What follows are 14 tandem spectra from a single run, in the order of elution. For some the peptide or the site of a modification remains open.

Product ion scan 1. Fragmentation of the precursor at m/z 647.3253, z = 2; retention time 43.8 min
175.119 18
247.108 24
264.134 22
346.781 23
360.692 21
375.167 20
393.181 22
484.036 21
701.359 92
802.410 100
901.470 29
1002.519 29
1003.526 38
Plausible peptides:
#1 QYTVTGLSPGDR, fairly confident, 90%
Monoisotopic mass: 1292.6361 Da
Bond coverage: 5 of 11
Neutral mass: 1292.636 Da
Marked peaks: 802.41 is y(8), 701.36 is y(7), 1002.52 is y(10), 901.47 is y(9), 393.18 is b(3), 264.13 is a(2), 375.17 is b(3)-H2O, 175.12 is y(1)

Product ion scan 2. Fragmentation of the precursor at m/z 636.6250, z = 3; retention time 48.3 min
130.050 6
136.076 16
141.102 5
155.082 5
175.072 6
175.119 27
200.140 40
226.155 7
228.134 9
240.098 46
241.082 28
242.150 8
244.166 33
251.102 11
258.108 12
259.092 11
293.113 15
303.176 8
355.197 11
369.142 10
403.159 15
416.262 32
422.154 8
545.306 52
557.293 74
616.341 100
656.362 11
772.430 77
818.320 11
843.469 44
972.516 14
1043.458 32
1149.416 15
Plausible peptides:
#1 EQYEEEQEAK(+27.99)AELQR, fairly confident, 90%
Monoisotopic mass: 1906.8545 Da
Bond coverage: 9 of 14
Neutral mass: 1906.853 Da
Marked peaks: 616.34 is y(5), 772.43 is y(6), 545.31 is y(4), 240.10 is b(2)-H2O, 843.47 is y(7), 200.14 is int. AK(+27.99)-CO, 416.26 is y(3), 241.08 is b(2)-NH3, 175.12 is y(1), 136.08 is immonium Y, 293.11 is int. YE, 403.16 is b(3)-H2O, 972.52 is y(8), 258.11 is b(2), 259.09 is int. EE, 228.13 is int. AK(+27.99), 242.15 is int. LQ, 303.18 is y(2), 422.15 is int. YEE

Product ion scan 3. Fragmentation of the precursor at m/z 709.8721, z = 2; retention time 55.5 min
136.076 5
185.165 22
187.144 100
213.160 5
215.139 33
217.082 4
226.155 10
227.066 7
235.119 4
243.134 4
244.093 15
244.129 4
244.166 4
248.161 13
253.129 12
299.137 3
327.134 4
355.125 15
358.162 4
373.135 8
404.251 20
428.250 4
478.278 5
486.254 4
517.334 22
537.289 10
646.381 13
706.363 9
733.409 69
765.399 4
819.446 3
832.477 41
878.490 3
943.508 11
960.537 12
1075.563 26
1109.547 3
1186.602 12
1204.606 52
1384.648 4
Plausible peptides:
#1 TLEDQVSELK(+27.99)TK, fairly confident, 90%
Monoisotopic mass: 1417.7300 Da
Bond coverage: 9 of 11
Neutral mass: 1417.730 Da
Marked peaks: 187.14 is a(2), 733.41 is y(6), 1204.61 is y(10), 832.48 is y(7), 215.14 is b(2), 1075.56 is y(9), 517.33 is y(4), 404.25 is y(3), 244.09 is int. DQ, 355.13 is int. EDQ-H2O, 248.16 is y(2), 646.38 is y(5), 960.54 is y(8), 1186.60 is y(10)-H2O, 943.51 is y(8)-NH3, 373.14 is int. EDQ, 217.08 is int. SE, 243.13 is int. LE, 486.25 is int. SELK(+27.99), 358.16 is int. LED

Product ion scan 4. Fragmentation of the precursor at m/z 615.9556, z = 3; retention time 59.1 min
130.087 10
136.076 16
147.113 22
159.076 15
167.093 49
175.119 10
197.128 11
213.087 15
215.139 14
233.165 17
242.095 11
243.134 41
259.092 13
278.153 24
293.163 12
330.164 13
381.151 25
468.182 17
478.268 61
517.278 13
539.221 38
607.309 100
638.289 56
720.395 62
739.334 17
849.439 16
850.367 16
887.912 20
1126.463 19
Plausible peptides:
#1 ASGEH(+57.02)VTEEEIESLMK, tentative, 45%
#2 (+57.02)-ASGEHVTEEEIESLMK, doubtful, 20%
#3 ASGE(+57.02)HVTEEEIESLMK, doubtful, 10%
The peaks do not settle the modification site.
Neutral mass: 1844.845 Da
Marked peaks (best match): 607.31 is y(5), 720.40 is y(6), 478.27 is y(4), 638.29 is b(6), 243.13 is int. EI, 539.22 is b(5), 381.15 is int. GEH(+57.02), 278.15 is y(2), 147.11 is y(1), 887.91 is y(15)++, 1126.46 is b(10), 468.18 is int. SGEH(+57.02), 739.33 is b(7), 849.44 is y(7), 159.08 is b(2), 215.14 is int. EI-CO, 330.16 is int. VTE, 259.09 is int. EE, 130.09 is y(1)-NH3

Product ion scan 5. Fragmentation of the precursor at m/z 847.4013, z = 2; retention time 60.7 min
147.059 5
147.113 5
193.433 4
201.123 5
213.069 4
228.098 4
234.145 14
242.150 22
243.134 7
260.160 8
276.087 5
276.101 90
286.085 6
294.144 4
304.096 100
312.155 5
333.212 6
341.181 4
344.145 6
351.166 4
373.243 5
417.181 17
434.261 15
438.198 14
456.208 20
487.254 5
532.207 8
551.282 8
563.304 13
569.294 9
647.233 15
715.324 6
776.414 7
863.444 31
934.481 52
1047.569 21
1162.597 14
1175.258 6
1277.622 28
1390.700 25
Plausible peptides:
#1 (+43.01)-MEIDDLASNVETVSK, leaning, 80%
Neutral mass: 1692.788 Da
Marked peaks: 304.10 is b(2), 276.10 is a(2), 934.48 is y(9), 863.44 is y(8), 1277.62 is y(12), 1390.70 is y(13), 1047.57 is y(10), 417.18 is b(3), 434.26 is y(4), 647.23 is b(5), 234.15 is y(2), 1162.60 is y(11), 563.30 is y(5), 532.21 is b(4), 243.13 is int. EI, 776.41 is y(7), 333.21 is y(3), 344.15 is int. IDD, 286.09 is b(2)-H2O, 201.12 is int. TV, 147.11 is y(1), 147.06 is a(1)

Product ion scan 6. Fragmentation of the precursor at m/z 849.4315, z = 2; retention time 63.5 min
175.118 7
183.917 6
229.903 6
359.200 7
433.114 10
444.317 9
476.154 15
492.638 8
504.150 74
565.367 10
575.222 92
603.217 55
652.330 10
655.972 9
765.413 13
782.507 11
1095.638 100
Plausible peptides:
#1 GSC(+47.98)HAVPDTPQILLAK, doubtful, 35%
Neutral mass: 1696.848 Da
Marked peaks: 1095.64 is y(10), 575.22 is a(6), 504.15 is b(5), 603.22 is b(6), 476.15 is a(5), 782.51 is y(7), 652.33 is int. PDTPQI, 433.11 is b(4), 565.37 is int. PQILL, 444.32 is y(4)

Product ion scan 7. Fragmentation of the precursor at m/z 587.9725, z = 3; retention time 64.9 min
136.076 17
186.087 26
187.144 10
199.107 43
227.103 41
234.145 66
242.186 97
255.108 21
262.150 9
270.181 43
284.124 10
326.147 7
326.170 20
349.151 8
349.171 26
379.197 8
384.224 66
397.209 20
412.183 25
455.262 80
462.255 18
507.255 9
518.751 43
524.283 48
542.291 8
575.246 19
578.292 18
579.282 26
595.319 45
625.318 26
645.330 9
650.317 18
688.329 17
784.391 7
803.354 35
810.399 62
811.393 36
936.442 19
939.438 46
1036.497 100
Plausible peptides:
#1 (+57.02)-VLNASAIPEGQYIDSK, leaning, 75%
Neutral mass: 1760.896 Da
Marked peaks: 1036.50 is y(9), 242.19 is a(2), 455.26 is b(4), 384.22 is b(3), 234.15 is y(2), 810.40 is y(7), 524.28 is b(5)-H2O, 939.44 is y(8), 595.32 is b(6)-H2O, 518.75 is y(9)++, 270.18 is b(2), 199.11 is int. PE-CO, 227.10 is int. PE, 625.32 is y(5), 349.17 is y(3), 186.09 is int. NA, 412.18 is int. PEGQ, 397.21 is int. IPEG, 575.25 is int. PEGQY, 462.26 is y(4), 688.33 is int. PEGQYI, 136.08 is immonium Y, 284.12 is int. PEG, 349.15 is int. GQY, 542.29 is b(5)

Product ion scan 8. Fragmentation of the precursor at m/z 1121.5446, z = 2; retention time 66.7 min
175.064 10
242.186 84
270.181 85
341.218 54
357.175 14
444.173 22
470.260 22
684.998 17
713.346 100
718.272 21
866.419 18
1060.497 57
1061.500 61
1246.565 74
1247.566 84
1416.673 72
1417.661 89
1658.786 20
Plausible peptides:
#1 (+57.02)-VLAENEIGIGEPC(+57.02)ETTEPVK, tentative, 40%
Neutral mass: 2241.075 Da
Marked peaks: 713.35 is b(6), 270.18 is b(2), 242.19 is a(2), 1247.57 is y(11) iso1, 1246.57 is y(11), 1416.67 is y(13), 1061.50 is y(9) iso1, 1060.50 is y(9), 341.22 is b(3), 444.17 is int. AENE, 470.26 is b(4), 718.27 is int. PC(+57.02)ETTE, 1658.79 is y(15), 866.42 is b(8)-NH3, 357.18 is int. NEI

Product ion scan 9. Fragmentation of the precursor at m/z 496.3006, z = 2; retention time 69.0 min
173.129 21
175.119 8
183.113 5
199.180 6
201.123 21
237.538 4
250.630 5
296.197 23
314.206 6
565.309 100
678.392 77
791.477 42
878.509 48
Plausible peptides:
#1 LSLLSK(+27.99)FR, fairly confident, 85%
Monoisotopic mass: 990.5862 Da
Bond coverage: 5 of 7
Neutral mass: 990.587 Da
Marked peaks: 565.31 is y(4), 678.39 is y(5), 878.51 is y(7), 791.48 is y(6), 296.20 is b(3)-H2O, 201.12 is b(2), 173.13 is a(2), 175.12 is y(1), 314.21 is b(3), 183.11 is b(2)-H2O

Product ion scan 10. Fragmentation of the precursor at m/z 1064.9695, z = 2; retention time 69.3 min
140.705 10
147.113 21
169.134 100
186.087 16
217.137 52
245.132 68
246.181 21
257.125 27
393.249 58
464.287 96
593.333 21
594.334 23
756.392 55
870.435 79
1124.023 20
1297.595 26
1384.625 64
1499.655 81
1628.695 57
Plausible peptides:
#1 LMAGQEDSN(-17.03)GC(+57.02)INYEAFVK, leaning, 70%
Neutral mass: 2127.924 Da
Marked peaks: 464.29 is y(4), 1499.66 is y(13), 870.44 is y(7), 245.13 is b(2), 1384.63 is y(12), 393.25 is y(3), 1628.70 is y(14), 756.39 is y(6), 217.14 is a(2), 257.13 is int. AGQ, 1297.60 is y(11), 593.33 is y(5), 147.11 is y(1), 246.18 is y(2), 186.09 is int. GQ

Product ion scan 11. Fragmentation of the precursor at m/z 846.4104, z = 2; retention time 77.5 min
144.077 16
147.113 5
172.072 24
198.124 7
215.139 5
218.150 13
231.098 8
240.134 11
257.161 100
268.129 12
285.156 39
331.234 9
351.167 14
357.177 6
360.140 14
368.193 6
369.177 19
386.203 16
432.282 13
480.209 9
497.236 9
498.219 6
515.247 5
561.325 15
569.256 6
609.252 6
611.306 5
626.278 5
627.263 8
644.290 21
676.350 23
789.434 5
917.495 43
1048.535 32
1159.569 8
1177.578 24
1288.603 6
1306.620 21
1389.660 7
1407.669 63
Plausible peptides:
#1 (+57.02)-NLTEEMAGLDETIAK, leaning, 75%
Neutral mass: 1690.806 Da
Marked peaks: 257.16 is a(2), 1407.67 is y(13), 917.50 is y(9), 285.16 is b(2), 1048.54 is y(10), 172.07 is b(1), 1177.58 is y(11), 676.35 is y(6), 1306.62 is y(12), 644.29 is b(5), 369.18 is b(3)-NH3, 144.08 is a(1), 386.20 is b(3), 561.33 is y(5), 360.14 is int. TEE, 432.28 is y(4), 218.15 is y(2), 268.13 is b(2)-NH3, 331.23 is y(3), 497.24 is b(4)-H2O, 231.10 is int. TE, 1159.57 is y(11)-H2O, 627.26 is b(5)-NH3, 1389.66 is y(13)-H2O, 368.19 is b(3)-H2O, 498.22 is b(4)-NH3, 357.18 is int. AGLD, 1288.60 is y(12)-H2O, 147.11 is y(1), 515.25 is b(4), 789.43 is y(7), 215.14 is int. LT, 626.28 is b(5)-H2O

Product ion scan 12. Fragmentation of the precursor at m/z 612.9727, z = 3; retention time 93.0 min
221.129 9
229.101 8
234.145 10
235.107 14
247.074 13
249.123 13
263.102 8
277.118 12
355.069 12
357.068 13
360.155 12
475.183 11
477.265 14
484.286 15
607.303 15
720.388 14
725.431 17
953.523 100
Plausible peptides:
#1 MDFETFLPMLQHISK, fairly confident, 90%
Monoisotopic mass: 1835.8950 Da
Bond coverage: 5 of 14
Neutral mass: 1835.896 Da
Marked peaks: 953.52 is y(8), 725.43 is y(6), 607.30 is int. PMLQH, 484.29 is y(4), 477.27 is y(8)++, 235.11 is int. DF-CO, 720.39 is int. PMLQHI, 249.12 is int. TF, 247.07 is b(2), 277.12 is int. FE, 234.15 is y(2), 221.13 is int. TF-CO, 229.10 is int. PM, 263.10 is int. DF

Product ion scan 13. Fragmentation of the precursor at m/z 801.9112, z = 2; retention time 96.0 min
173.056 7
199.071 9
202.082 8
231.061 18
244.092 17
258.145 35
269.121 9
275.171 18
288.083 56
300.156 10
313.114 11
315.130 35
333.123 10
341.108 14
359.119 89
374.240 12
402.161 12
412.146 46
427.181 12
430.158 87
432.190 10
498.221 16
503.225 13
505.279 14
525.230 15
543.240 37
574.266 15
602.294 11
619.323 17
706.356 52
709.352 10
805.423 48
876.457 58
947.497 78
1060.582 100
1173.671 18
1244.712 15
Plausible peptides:
#1 DDGAAILAAVSNMVQK, leaning, 75%
Neutral mass: 1601.808 Da
Marked peaks: 1060.58 is y(10), 359.12 is b(4), 430.16 is b(5), 947.50 is y(9), 876.46 is y(8), 288.08 is b(3), 706.36 is y(6), 805.42 is y(7), 412.15 is b(5)-H2O, 543.24 is b(6), 258.15 is y(2)-NH3, 315.13 is int. DGAA, 275.17 is y(2), 1173.67 is y(11), 231.06 is b(2), 244.09 is int. DGA, 619.32 is y(5), 525.23 is b(6)-H2O, 1244.71 is y(12), 505.28 is y(4), 341.11 is b(4)-H2O, 402.16 is a(5), 374.24 is y(3), 602.29 is y(5)-NH3, 709.35 is b(8)-H2O, 432.19 is int. VSNM, 333.12 is int. SNM, 202.08 is int. SN, 173.06 is int. DG

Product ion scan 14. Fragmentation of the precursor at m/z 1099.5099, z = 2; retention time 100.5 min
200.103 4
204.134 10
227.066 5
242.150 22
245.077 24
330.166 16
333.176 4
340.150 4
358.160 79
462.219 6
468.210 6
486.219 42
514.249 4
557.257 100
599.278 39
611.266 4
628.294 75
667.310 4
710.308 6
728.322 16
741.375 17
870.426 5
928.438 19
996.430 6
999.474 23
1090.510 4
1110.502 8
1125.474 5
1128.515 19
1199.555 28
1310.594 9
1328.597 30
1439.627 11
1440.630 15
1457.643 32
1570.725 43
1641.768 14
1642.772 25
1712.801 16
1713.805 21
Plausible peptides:
#1 (+27.99)-SELQAALEEAEASLEHEEGK, fairly confident, 90%
Monoisotopic mass: 2197.0023 Da
Bond coverage: 14 of 19
Neutral mass: 2197.005 Da
Marked peaks: 557.26 is b(5), 358.16 is b(3), 628.29 is b(6), 1570.73 is y(14), 486.22 is b(4), 599.28 is y(5), 1457.64 is y(13), 1328.60 is y(12), 1642.77 is y(15) iso1, 245.08 is b(2), 242.15 is int. LQ, 1713.81 is y(16) iso1, 928.44 is y(8), 1128.52 is y(10), 741.38 is b(7), 330.17 is a(3), 1712.80 is y(16), 728.32 is y(6), 1440.63 is y(13)-H2O iso1, 1641.77 is y(15), 1439.63 is y(13)-H2O, 204.13 is y(2), 1310.59 is y(12)-H2O, 1110.50 is y(10)-H2O, 468.21 is b(4)-H2O, 710.31 is y(6)-H2O, 462.22 is y(4), 227.07 is b(2)-H2O, 870.43 is b(8), 1090.51 is p-H2O++, 200.10 is int. QA, 333.18 is y(3), 611.27 is b(6)-NH3, 340.15 is b(3)-H2O

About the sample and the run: This one is from Mus musculus. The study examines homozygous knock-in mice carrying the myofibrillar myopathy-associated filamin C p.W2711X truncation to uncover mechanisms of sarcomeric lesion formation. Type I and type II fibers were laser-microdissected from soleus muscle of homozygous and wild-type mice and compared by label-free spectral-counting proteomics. Sample conditions: material: soleus muscle fiber sarcoplasm, laser-microdissected; extract: tryptic digest. The proteins had been digested by trypsin. Recorded on Q Exactive.